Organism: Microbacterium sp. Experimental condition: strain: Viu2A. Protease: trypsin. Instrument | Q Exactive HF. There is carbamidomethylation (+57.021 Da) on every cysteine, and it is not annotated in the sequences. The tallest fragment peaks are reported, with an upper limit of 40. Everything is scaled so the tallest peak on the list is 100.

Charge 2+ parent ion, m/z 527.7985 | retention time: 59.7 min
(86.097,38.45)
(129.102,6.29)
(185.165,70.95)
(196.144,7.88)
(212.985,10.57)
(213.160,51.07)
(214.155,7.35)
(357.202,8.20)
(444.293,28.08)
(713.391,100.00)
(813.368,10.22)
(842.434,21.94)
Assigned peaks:
86.097 Imm-L/I
185.165 a2
213.160 b2
357.202 y7++
444.293 y4
713.391 y7
842.434 y8
ID: VLEPGDLGVR (prob. 0.90)
Molecular formula: C46H79N13O15; Monoisotopic mass: 1053.5819 Da; Precursor error: +0.6 ppm; Explained intensity: 88%; Bonds covered: 3 of 9; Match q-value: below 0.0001; Protein match: Trehalose 6-phosphate phosphatase (otsB, A0AAD3X4K7); Protein positions: 222-231; Observed mass: 1053.582 Da; Residues whose order the peaks leave open: V1-L2, P4-D6, L7-R10